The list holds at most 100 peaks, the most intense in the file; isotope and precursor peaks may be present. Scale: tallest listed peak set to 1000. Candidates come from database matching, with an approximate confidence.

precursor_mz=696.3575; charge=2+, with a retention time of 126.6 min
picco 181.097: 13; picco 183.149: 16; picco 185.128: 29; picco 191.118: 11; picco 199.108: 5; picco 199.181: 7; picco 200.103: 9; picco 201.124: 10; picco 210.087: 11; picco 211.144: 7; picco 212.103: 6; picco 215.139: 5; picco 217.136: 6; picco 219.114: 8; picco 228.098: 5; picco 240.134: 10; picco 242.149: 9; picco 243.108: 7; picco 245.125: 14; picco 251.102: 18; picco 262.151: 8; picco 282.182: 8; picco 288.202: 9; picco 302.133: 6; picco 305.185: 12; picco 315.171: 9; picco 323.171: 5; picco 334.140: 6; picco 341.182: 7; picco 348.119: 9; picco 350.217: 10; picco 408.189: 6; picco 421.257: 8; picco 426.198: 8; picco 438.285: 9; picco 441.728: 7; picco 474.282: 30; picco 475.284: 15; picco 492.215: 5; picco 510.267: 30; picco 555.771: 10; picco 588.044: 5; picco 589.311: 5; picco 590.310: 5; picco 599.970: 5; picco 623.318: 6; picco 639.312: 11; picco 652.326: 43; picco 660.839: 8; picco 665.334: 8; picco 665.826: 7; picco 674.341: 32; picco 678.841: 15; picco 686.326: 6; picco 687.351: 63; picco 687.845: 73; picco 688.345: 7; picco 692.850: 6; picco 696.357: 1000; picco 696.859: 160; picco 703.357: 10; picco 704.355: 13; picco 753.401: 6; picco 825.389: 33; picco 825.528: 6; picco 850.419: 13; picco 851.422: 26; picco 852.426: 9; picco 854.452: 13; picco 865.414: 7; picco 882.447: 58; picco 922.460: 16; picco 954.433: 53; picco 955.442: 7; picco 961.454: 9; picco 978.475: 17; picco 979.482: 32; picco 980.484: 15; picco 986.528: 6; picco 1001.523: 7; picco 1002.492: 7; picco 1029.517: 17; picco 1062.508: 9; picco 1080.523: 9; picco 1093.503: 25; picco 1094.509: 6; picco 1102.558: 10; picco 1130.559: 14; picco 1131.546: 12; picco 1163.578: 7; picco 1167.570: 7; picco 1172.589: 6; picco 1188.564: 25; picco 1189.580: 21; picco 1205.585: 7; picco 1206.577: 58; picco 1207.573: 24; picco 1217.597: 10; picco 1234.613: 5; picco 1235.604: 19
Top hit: APLREWEFTSR
Conf.: 99%
Modified residues: none
Formula: C63H94N18O18
Monoisotopic mass: 1390.6993 Da
Explained intensity: 68%
Backbone bonds with an ion: 9 of 10
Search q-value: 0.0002
From protein: Argininosuccinate synthase (argG, Q8KDE0)
Location: 144-154
Precursor neutral mass: 1390.700 Da
Order not fixed by the main ion series: P2-L3
Fragment assignments:
precursor++	696.357
precursor++ isotope	696.859
precursor-NH3++	687.845
precursor-H2O++	687.351
b7+	882.447
y7+	954.433
y10-NH3++	652.326
y6+	825.389
y4+	510.267
y8-NH3+	1093.503
b8+	1029.517
int PL-CO	183.149
y2-NH3+	245.125
b9+	1130.559
a7+	854.452
y5+	639.312
y8++	555.771
b10+	1217.597
b4+	438.285
y10++	660.839
b3+	282.182
b4-NH3+	421.257
y2+	262.151
b7-NH3+	865.414
precursor-NH3++ isotope	688.345
b7++	441.728
int PL	211.144
a8+	1001.523
y7+ isotope	955.442
y8-NH3+ isotope	1094.509
b6+	753.401

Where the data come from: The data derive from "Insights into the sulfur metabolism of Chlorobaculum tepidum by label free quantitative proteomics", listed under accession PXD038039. Origin (species): Chlorobaculum tepidum TLS. Sample conditions: material: whole cell lysate; time: 20 hours post incubation. Digest: trypsin. Fragmented by HCD.